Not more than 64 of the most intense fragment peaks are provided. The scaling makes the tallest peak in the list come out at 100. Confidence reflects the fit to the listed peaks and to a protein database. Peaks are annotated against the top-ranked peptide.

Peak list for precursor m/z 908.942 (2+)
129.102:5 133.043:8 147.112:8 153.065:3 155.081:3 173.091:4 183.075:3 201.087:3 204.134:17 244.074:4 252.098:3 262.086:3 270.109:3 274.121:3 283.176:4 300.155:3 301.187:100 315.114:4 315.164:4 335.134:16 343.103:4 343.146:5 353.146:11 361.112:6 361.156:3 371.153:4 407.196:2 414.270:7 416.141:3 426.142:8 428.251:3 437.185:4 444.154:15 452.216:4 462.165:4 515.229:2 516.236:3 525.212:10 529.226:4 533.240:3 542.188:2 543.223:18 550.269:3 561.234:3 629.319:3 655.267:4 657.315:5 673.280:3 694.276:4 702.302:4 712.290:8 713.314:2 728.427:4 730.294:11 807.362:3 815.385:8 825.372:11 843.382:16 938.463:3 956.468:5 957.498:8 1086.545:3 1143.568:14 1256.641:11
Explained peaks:
- y1-H2O+, 129.102
- Imm-C(cam), 133.043
- y1+, 147.112
- internal PG, 155.081
- a2+, 173.091
- b2-H2O+, 183.075
- b2+, 201.087
- y2+, 204.134
- internal C(+57.02)T-H2O, 244.074
- internal C(+57.02)T, 262.086
- y3-H2O+, 283.176
- internal LGE, 300.155
- y3+, 301.187
- internal SGGL, 315.164
- b3-H2O+, 343.103
- internal C(+57.02)TV-H2O, 343.146
- b3+, 361.112
- internal C(+57.02)TV, 361.156
- y4+, 414.270
- b4-H2O+, 444.154
- b4+, 462.165
- a5+, 533.240
- b5-H2O+, 543.223
- b5+, 561.234
- y8+, 728.427
- y11+, 957.498
- y12+, 1086.545
- y13+, 1143.568
- y14+, 1256.641
Matches:
  EAC(+57.02)TVLGEGGDSGGLIPGK (0.99)
Modifications: carbamidomethylation on C3 | Elemental formula: C75H125N21O29S | Explained intensity: 60% | Neutral mass: 1815.869 Da | Residues whose order the peaks leave open: E1-A2, G9-D11, S12-L15

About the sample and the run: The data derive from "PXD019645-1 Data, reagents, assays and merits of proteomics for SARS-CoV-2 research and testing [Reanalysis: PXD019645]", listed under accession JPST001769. Proteins were proteolysed with trypsin. The mass spectrometer used for acquisition was Orbitrap Fusion Lumos.